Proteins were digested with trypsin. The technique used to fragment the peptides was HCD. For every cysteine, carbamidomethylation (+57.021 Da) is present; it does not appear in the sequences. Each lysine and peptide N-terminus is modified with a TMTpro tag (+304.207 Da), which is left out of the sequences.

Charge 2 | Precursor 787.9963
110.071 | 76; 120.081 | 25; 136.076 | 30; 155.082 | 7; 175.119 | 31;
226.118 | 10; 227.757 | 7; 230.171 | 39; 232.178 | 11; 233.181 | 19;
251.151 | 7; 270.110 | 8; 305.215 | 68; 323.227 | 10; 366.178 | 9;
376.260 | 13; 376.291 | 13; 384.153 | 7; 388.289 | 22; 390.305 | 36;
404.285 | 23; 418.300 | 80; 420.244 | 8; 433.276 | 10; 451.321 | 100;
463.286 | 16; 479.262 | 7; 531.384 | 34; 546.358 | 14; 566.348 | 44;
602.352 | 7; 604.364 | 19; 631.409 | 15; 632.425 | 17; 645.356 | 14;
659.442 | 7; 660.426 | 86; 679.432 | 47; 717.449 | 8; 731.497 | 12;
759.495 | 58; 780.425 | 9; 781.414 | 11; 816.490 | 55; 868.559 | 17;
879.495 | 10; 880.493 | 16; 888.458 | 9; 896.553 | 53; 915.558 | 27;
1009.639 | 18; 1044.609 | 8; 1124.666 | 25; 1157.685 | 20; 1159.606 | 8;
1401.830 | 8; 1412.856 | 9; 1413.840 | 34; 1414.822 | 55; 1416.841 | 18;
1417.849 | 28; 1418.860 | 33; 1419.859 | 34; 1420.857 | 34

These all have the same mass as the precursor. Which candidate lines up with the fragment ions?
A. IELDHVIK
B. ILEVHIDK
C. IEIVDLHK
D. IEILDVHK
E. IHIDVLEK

B, ILEVHIDK. Matched b and y ions: 6 for A, 14 for B, 8 for C, 6 for D and 4 for E.

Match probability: 99%
Fragment assignments:
451.321 → y1
660.426 → b3
418.300 → b1
110.071 → imm(H)
305.215 → intact tag
759.495 → b4
816.490 → y4
896.553 → b5
679.432 → y3
566.348 → y2
390.305 → a1
531.384 → b2
915.558 → y5
1124.666 → b7
1157.685 → y7
1009.639 → b6
868.559 → a5
731.497 → a4
366.178 → internal EVH
1044.609 → y6
251.151 → internal HI
479.262 → internal LEVH